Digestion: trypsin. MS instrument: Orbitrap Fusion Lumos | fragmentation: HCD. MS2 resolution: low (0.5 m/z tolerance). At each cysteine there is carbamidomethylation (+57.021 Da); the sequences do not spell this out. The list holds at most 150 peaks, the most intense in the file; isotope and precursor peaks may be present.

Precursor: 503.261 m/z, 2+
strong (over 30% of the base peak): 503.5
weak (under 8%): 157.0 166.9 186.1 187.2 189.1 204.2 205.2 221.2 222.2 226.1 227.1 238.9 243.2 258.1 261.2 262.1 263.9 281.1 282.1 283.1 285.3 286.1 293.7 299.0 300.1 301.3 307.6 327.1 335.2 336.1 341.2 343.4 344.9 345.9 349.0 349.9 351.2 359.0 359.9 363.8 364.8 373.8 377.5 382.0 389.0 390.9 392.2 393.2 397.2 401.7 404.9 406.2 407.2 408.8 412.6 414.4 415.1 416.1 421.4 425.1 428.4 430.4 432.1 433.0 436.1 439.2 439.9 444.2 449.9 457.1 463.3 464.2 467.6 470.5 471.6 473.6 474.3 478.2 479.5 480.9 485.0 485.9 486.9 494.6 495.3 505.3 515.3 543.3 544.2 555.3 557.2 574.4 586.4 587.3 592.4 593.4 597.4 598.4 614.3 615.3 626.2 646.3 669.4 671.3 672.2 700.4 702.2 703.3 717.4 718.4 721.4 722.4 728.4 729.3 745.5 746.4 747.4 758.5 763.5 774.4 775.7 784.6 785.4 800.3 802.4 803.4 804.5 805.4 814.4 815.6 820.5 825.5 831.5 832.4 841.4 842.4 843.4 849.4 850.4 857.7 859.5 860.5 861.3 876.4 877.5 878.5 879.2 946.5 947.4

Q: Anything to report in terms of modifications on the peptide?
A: No modification to report.

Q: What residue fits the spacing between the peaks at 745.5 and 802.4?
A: The gap amounts to 56.9; the matching residue is glycine (G) at residue mass 57.0.

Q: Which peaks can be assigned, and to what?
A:
- 204.2: y2
- 261.2: y3
- 392.2: y4
- 463.3: y5
- 592.4: y6
- 721.4: y7
- 849.4: y8
- 285.3: b2
- 414.4: b3
- 543.3: b4
- 614.3: b5
- 745.5: b6
- 802.4: b7
- 859.5: b8
- 430.4: b8(2+)
- 186.1: y2-H2O
- 243.2: y3-H2O
- 397.2: b3-NH3
- 597.4: b5-NH3
- 728.4: b6-NH3
- 785.4: b7-NH3
- 842.4: b8-NH3
- 774.4: a7
- 494.6: precursor-H2O(2+)
- 393.2: y4+i
- 464.2: y5+i
- 544.2: b4+i
- 593.4: y6+i
- 615.3: b5+i
- 729.3: b6-NH3+i
- 746.4: b6+i
- 803.4: b7+i
- 843.4: b8-NH3+i
- 850.4: y8+i
- 860.5: b8+i

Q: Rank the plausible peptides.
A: {"RKEEAMGGK": "99%"}

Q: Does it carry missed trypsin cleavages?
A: Cleavage did not occur after R1 and K2; the total is 2.

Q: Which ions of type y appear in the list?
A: y2, y3, y4, y5, y6, y7 and y8.

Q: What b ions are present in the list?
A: b2, b3, b4, b5, b6, b7 and b8.